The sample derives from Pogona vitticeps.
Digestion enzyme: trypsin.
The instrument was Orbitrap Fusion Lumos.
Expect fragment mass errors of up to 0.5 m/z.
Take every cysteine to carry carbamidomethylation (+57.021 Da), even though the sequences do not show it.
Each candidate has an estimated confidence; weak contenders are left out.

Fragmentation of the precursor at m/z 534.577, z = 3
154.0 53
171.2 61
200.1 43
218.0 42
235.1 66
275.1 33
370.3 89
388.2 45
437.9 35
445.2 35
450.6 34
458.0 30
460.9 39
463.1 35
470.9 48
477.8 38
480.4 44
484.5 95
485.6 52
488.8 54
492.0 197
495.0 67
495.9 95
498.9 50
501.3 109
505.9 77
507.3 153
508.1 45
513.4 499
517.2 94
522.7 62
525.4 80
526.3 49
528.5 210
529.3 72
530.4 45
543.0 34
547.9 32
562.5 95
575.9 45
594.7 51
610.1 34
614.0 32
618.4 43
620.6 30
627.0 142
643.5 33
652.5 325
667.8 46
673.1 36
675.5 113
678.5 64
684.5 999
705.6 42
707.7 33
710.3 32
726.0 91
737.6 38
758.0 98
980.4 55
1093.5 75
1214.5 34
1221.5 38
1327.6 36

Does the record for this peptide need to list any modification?
Yes, the following: oxidation on M2 and oxidation on M5.

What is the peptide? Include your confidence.
SM[Oxidation]DEM[Oxidation]RSSEELKK
Probability correct: 0.99

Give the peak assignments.
y2 at 275.1, y3 at 388.2, y4 at 517.2, y8++ at 488.8, y9++ at 562.5, y10++ at 627.0, y11++ at 684.5, y12++ at 758.0, b2 at 235.1, b10 at 1214.5, b11 at 1327.6, y3-H2O at 370.3, y11-H2O++ at 675.5, prec-H2O+++ at 528.5

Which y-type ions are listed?
y2, y3, y4, y8, y9, y10, y11 and y12.

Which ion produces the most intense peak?
Ion y11++ is the peak at m/z 684.5: the last 11 residues (DEMRSSEELKK), charge 2+.

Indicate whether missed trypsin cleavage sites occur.
No cut occurred after R6 and K12, so the count is 2.

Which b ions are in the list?
b2, b10 and b11.